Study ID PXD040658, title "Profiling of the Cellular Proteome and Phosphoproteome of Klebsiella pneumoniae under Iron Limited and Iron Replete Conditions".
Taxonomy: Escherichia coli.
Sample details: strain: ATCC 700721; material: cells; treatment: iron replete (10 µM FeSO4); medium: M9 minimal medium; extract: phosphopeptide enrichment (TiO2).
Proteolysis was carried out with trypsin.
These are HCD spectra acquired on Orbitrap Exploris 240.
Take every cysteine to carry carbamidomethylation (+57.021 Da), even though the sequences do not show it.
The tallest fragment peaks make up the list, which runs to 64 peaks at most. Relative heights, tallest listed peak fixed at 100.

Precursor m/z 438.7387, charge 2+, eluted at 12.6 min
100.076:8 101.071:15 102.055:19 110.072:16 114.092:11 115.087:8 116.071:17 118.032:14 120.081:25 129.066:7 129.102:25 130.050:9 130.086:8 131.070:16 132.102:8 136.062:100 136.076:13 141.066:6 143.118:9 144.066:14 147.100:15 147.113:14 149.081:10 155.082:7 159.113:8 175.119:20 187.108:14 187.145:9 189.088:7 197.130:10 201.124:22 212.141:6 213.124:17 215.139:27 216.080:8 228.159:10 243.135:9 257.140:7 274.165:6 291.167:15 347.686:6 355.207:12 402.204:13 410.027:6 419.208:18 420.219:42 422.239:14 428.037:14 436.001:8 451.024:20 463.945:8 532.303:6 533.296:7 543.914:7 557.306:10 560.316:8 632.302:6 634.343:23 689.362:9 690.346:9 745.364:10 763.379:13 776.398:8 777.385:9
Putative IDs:
* LETIEGSK, almost certain
Modifications: none; Formula: C37H65N9O15; Calculated monoisotopic mass: 875.4600 Da; Error: +3.2 ppm; Share of listed intensity explained: 20%; Cleavages seen: 5 of 7; Taxon: Escherichia coli; Observed mass: 875.463 Da
Peaks accounted for: [(102.055, "imm. E"), (129.102, "y1-H2O"), (130.086, "y1-NH3"), (147.113, "y1"), (215.139, "a2"), (243.135, "b2"), (291.167, "y3"), (402.204, "y4-H2O"), (533.296, "y5"), (634.343, "y6"), (763.379, "y7")]